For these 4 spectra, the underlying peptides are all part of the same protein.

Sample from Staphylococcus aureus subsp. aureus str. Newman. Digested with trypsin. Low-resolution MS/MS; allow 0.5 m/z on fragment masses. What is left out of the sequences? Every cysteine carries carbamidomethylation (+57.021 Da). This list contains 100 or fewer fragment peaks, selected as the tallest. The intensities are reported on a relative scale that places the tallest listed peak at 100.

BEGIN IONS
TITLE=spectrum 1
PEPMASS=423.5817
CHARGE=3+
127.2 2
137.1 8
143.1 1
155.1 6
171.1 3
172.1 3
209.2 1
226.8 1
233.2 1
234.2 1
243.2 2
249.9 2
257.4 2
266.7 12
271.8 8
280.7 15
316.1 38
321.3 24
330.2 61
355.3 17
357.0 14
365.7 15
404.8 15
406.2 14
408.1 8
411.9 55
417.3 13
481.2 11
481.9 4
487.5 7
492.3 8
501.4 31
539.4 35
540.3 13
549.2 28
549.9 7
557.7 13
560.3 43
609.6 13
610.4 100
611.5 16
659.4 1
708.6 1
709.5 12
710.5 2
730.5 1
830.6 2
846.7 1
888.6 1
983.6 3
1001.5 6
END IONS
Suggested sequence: GNK(+8)DHVASALIK(+8)
Match confidence: 0.99
Not ruled out: none in contention
Fragment ions: y5 539.4; y6 610.4; y7 709.5; y7 2+ 355.3; y9 2+ 481.2; y11 3+ 404.8; b2 172.1; b5 560.3; b5 2+ 280.7; b6 659.4; b6 2+ 330.2; b7 2+ 365.7; b10 1001.5; b10 2+ 501.4; b11 2+ 557.7; y1-H2O 137.1; b4-NH3 406.2; b7-H2O 2+ 357.0; b10-H2O 983.6; b10-H2O 2+ 492.3; b6-H2O 2+ or y9 3+ 321.3; y5 iso1 540.3; y6 iso1 611.5; y7 iso1 710.5

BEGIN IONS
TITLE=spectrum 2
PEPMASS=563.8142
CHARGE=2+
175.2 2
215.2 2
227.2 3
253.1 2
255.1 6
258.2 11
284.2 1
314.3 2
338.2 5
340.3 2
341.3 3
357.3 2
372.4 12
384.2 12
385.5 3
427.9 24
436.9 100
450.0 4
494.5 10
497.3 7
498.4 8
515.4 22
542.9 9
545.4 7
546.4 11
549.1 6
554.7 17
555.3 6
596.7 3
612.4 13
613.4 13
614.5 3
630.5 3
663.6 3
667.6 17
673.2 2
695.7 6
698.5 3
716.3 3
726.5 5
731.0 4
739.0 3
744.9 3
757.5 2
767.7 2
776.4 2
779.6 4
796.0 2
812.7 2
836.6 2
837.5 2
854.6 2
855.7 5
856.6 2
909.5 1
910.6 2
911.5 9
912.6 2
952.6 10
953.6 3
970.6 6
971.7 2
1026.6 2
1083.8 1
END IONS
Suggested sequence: (+26)-LDELDALRR
Match confidence: 0.90
Not ruled out: none in contention
Fragment ions: y1 175.2; y4 515.4; y4 2+ 258.2; y5 630.5; y6 2+ 372.4; y7 2+ 436.9; y8 2+ 494.5; b2 255.1; b3 384.2; b4 497.3; b5 612.4; b8 952.6; y4-NH3 498.4; y5-NH3 613.4; y6-NH3 726.5; y7-H2O 2+ 427.9; y8-NH3 970.6; a2 227.2; precursor-H2O 2+ 554.7; y5-NH3 iso1 614.5; b8 iso1 953.6; y8-NH3 iso1 971.7

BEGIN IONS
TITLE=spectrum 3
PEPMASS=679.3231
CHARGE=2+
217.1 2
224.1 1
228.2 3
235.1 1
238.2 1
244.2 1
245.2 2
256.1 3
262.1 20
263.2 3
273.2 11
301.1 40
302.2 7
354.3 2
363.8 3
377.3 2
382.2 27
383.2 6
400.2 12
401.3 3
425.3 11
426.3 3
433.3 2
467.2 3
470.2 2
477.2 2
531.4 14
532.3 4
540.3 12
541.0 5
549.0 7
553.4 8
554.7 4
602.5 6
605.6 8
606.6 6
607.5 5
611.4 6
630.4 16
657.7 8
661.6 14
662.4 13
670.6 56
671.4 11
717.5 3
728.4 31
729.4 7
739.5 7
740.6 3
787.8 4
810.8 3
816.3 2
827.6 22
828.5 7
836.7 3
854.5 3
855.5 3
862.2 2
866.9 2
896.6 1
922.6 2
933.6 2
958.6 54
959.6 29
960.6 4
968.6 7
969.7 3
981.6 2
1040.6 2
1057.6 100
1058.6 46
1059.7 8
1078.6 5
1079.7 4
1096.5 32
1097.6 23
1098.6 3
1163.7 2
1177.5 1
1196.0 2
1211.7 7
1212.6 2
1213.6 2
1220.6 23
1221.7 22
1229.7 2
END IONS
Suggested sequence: FNQNDSVKYDK
Match confidence: 0.99
Not ruled out: none in contention
Fragment ions: y3 425.3; y4 553.4; y6 739.5; y7 854.5; y8 968.6; y9 1096.5; b8 933.6; b2 or y2 262.1; precursor-H2O 2+ 670.6; y3 iso1 426.3; y6 iso1 740.6; y8 iso1 969.7; y9 iso1 1097.6

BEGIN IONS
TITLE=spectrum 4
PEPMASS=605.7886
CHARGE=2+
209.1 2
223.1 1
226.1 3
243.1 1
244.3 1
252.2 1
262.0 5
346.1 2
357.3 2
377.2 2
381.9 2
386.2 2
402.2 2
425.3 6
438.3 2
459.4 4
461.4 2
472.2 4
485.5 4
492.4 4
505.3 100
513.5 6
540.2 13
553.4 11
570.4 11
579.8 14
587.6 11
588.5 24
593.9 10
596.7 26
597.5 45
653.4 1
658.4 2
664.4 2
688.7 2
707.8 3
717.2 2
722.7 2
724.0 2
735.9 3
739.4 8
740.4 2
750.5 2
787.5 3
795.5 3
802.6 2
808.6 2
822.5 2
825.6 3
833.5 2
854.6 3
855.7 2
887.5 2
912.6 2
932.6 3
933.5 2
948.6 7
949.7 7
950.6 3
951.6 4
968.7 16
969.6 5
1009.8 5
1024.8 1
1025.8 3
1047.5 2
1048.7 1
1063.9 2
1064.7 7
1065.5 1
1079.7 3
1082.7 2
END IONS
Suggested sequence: NQNDSVKYDK
Match confidence: 0.99
Not ruled out: none in contention
Fragment ions: y2 262.0; y3 425.3; y4 553.4; y6 739.4; y7 854.6; y8 968.7; b4 472.2; b9 1064.7; y8-NH3 951.6; y9-H2O 2+ 540.2; b2-NH3 226.1; b8-NH3 932.6; b9-NH3 1047.5; precursor-H2O 2+ 596.7; y6 iso1 740.4; y7 iso1 855.7; b8-NH3 iso1 933.5; y8 iso1 969.6; b9-NH3 iso1 1048.7; b9 iso1 1065.5

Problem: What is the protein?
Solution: 5-methyltetrahydropteroyltriglutamate--homocysteine methyltransferase (metE, A6QE38).

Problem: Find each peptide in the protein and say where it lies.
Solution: GNKDHVASALIK (101-112), LDELDALRR (348-356), FNQNDSVKYDK (358-368), NQNDSVKYDK (359-368).

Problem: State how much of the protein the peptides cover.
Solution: The covered part amounts to 32 of 742 residues (4%).